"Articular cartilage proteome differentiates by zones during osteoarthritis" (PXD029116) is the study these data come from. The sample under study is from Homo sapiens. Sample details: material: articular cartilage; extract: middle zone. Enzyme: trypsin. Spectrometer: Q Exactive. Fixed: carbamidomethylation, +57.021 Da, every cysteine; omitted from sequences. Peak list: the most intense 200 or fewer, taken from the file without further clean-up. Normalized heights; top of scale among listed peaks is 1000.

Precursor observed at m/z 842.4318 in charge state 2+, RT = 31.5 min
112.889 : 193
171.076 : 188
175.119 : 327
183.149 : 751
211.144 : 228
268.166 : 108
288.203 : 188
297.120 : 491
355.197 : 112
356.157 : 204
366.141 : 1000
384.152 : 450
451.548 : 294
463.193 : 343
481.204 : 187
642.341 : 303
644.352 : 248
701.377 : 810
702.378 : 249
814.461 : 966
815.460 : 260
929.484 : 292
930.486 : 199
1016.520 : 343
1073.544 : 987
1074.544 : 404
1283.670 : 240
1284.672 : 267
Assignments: y1 = 175.12; y2 = 288.20; y5 = 644.35; y6 = 701.38; y7 = 814.46; y8 = 929.48; y9 = 1016.52; y10 = 1073.54; y12 = 1283.67; y12^2+ = 642.34; b3-NH3 = 297.12; b4-NH3 = 384.15; b5-NH3 = 481.20; int. PL-CO = 183.15; int. PL = 211.14; int. PLG = 268.17; int. SPLG = 355.20; y6 iso1 = 702.38; y7 iso1 = 815.46; y8 iso1 = 930.49; y10 iso1 = 1074.54; y12 iso1 = 1284.67
Potential peptides:
1) QGQSPLGSDLGPQMLR [confident, 99%]
Chemical formula: C70H118N22O24S
Calculated monoisotopic mass: 1682.8410 Da
Mass error: +4.8 ppm
Explained intensity: 79%
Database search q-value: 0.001
From protein: Cartilage oligomeric matrix protein (COMP, P49747)
Protein's organism: Homo sapiens
Precursor neutral mass: 1682.849 Da
Cleavage: one end was not made by the enzyme